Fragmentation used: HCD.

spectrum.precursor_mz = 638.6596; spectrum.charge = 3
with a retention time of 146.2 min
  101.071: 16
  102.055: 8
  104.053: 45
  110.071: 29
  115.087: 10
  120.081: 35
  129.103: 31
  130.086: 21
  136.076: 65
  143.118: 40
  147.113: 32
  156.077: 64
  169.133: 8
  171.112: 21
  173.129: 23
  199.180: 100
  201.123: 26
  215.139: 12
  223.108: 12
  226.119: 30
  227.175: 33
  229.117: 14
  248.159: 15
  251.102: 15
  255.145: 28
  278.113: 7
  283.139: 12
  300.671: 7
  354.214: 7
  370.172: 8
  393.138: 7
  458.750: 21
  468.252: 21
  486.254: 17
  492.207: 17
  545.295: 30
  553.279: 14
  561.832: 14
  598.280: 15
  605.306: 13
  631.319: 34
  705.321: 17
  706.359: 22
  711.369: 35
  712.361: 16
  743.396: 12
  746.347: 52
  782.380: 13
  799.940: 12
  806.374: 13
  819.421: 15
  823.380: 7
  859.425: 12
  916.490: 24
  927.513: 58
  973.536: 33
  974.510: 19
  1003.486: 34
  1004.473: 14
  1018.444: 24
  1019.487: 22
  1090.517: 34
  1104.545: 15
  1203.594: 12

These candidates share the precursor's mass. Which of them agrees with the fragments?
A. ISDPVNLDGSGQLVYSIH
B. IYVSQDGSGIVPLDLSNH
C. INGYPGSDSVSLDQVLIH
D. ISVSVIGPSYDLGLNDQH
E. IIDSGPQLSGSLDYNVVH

The answer is E, IIDSGPQLSGSLDYNVVH.

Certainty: secure
Fragment annotation:
156.077: y1
255.145: y2
354.214: y3
468.252: y4
631.319: y5
746.347: y6
859.425: y7
1003.486: y9
1090.517: y10
1203.594: y11
227.175: b2
486.254: b5
711.369: b7
226.119: y4-NH3^2
199.180: a2
173.129: internal LS-CO
201.123: internal LS
229.117: internal ID
278.113: internal YN
283.139: internal GPQ
370.172: internal SGPQ
393.138: internal DYN
492.207: internal DYNV
101.071: imm(Q)
110.071: imm(H)
136.076: imm(Y)